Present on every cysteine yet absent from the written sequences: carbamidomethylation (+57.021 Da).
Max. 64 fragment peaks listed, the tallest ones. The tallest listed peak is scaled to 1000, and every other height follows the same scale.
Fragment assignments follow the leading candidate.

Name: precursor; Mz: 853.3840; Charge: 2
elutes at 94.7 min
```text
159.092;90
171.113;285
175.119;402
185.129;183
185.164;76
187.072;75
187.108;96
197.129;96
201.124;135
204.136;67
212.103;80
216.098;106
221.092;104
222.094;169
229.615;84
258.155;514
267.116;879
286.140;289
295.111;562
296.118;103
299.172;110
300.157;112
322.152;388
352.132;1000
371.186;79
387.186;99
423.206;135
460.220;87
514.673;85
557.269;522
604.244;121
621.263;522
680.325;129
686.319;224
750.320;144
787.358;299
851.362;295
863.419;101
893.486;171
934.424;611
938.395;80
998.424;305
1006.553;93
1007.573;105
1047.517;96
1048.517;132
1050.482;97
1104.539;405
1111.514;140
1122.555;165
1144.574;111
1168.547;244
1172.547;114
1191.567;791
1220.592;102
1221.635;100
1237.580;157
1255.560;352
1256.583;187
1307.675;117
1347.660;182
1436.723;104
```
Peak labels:
mz,ion
175.119,y1
322.152,y2
621.263,y5
750.320,y6
851.362,y7
998.424,y8
1111.514,y9
1168.547,y10
1255.560,y11
295.111,b2
352.132,b3
258.155,y2-64
557.269,y5-64
604.244,y5-17
787.358,y7-64
934.424,y8-64
1191.567,y11-64
1347.660,y13-64
267.116,a2
Top candidate: MYGVSGLFTEPSDM(ox)R (0.99)
Mods: oxidation on M14
Formula: C73H112N18O25S2
Calculated mass: 1704.7487 Da
Mass error: +2.8 ppm
Share of listed intensity explained: 60%
Backbone bonds with an ion: 11 of 14
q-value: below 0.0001
Source protein: Peptidase M20 dimerisation domain-containing protein (Rmet_3665, Q1LH39)
Taxon: Cupriavidus metallidurans
Precursor neutral mass: 1704.753 Da

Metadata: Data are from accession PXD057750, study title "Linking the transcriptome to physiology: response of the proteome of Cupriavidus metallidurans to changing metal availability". Sample source (organism): Cupriavidus metallidurans CH34. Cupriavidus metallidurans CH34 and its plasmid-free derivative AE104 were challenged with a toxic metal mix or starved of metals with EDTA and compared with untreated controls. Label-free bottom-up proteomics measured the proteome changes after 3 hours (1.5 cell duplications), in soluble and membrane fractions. The sample was digested using trypsin. Fragmentation was carried out by HCD, with Orbitrap Exploris 480 as the instrument.